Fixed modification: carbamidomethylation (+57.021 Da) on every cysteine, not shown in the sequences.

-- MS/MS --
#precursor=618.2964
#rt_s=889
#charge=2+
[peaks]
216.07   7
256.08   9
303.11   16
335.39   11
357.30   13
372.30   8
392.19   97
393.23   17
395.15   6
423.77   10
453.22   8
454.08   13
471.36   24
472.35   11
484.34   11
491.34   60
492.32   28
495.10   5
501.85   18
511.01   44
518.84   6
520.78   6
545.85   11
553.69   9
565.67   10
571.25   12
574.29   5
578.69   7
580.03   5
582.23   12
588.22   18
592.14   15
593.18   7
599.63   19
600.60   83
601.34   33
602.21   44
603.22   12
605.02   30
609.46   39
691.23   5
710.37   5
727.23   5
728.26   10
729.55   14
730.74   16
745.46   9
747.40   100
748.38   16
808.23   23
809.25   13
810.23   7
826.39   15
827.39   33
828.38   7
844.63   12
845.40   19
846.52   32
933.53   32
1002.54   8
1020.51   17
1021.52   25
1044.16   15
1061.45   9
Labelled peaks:
216.07,b2+
303.11,b3+
372.30,b4-H2O+
392.19,y3+
393.23,y3+ M+1
423.77,y7++
491.34,y4+
511.01,y9++
609.46,prec-H2O++
727.23,b7-H2O+
728.26,b7-NH3+
745.46,b7+
747.40,y6+
748.38,y6+ M+1
826.39,b8-H2O+
827.39,b8-NH3+
828.38,b8-NH3+ M+1
846.52,y7+
933.53,y8+
1002.54,y9-H2O+
1020.51,y9+
1061.45,b10+
Top candidate: TNSSVQQVGCR [99%]
Molecular formula: C47H82N18O19S | Calculated mass: 1234.5724 Da | Mass error: +4.7 ppm | Protein match: glutamine synthetase (Tb07.27E10.120, Q57ZJ2) | Location: 42-52 | Organism: Trypanosoma brucei

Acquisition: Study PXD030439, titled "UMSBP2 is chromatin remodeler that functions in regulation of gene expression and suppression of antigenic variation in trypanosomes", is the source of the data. The sample under study is from Trypanosoma brucei. Sample conditions: material: cell lysate; treatment: affinity pull-down with TbUMSBP2 bait; extract: high-salt eluate, SDS-PAGE gel band, tryptic digest. Enzyme: trypsin. Setup: LTQ Orbitrap, CID. Fragment tolerance: 0.5 m/z.